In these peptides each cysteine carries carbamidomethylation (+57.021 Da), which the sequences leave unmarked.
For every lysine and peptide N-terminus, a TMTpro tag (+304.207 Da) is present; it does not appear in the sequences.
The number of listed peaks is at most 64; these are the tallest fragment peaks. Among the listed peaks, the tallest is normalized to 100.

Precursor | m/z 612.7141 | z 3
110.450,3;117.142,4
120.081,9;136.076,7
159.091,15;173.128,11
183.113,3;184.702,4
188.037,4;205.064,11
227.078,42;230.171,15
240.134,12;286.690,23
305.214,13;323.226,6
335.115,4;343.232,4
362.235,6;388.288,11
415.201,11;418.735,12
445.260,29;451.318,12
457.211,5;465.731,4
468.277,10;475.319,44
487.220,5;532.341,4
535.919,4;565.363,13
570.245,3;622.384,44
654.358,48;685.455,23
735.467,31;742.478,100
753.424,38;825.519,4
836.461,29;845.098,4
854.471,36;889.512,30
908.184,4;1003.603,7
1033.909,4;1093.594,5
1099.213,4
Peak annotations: {"tag ion": 305.214, "b1": 362.235, "internal PIGM[Oxidation]": 415.201, "y1": 451.318, "b2": 475.319, "y2": 565.363, "y3": 622.384, "b4": 685.455, "y4": 735.467, "b5": 742.478, "b6-64": 825.519, "b6": 889.512}
Proposed peptide: GIPIGM[Oxidation]LVLGNK
Estimated probability: 0.99
Next best: nothing close
Mods: oxidation on M6
Elemental formula: C71[13C]14H148N16[15N]4O21S
Matched intensity: 43%
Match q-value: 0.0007
Protein: RCR-type E3 ubiquitin transferase (Mycbp2, A0A8I6A2N3)
Protein positions: 2750-2761
Taxon: Rattus norvegicus
Observed mass: 1835.120 Da

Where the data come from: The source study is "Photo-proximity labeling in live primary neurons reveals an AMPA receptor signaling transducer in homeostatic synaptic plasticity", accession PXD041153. Biological source: Rattus norvegicus. Recorded for this sample: material: primary neurons. The proteins had been digested by trypsin. Tandem mass spectra were obtained on Orbitrap Exploris 480. These are deconvoluted peaks, so an ion of higher charge, the precursor included, can appear at its 1+ m/z.